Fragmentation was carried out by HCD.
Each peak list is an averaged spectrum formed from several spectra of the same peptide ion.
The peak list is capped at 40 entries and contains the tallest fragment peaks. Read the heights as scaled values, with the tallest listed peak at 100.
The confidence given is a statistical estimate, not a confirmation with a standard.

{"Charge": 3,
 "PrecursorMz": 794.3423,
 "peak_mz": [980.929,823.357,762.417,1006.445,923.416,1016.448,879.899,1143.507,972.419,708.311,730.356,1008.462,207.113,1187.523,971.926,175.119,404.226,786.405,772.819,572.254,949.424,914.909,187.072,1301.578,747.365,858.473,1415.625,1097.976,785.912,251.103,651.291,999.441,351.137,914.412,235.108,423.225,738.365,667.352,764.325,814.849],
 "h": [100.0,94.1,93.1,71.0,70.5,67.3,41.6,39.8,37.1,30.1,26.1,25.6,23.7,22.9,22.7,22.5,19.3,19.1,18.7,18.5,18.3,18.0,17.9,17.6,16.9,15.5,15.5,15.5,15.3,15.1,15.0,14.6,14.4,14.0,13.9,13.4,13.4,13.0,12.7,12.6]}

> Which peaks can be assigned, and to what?
175.119 = y1 +R; 404.226 = y4 +SAA; 747.365 = y7 +S[Formyl]VE; 949.424 = y9 +SD; 1006.445 = y10 +G; 1143.507 = y11 +H; 572.254 = y11 2+; 1301.578 = y13 +GT; 651.291 = y13 2+; 1415.625 = y14 +N; 708.311 = y14 2+; 823.357 = y16 2+ +TE; 879.899 = y17 2+ +L; 923.416 = y18 2+ +S; 980.929 = y19 2+ +D; 1016.448 = y20 2+ +A; 1097.976 = y21 2+ +Y; 187.072 = b2 +AD; 764.325 = y15-NH3 2+; 814.849 = y16-NH3 2+; 914.412 = y18-H2O 2+; 914.909 = y18-NH3 2+; 971.926 = y19-H2O 2+; 972.419 = y19-NH3 2+; 207.113 = internal YA-CO; 235.108 = internal YA

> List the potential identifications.
ADYADSLTENGTHGSDS[Formyl]VESAAR
Reliability: good
Runners-up: ADYADSLTENGTHGSDSVES[Formyl]AAR - speculative
These differ only in where the modification sits.

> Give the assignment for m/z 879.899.
It is y17 2+ at m/z 879.899: the last 17 residues (LTENGTHGSDSVESAAR), charge 2+.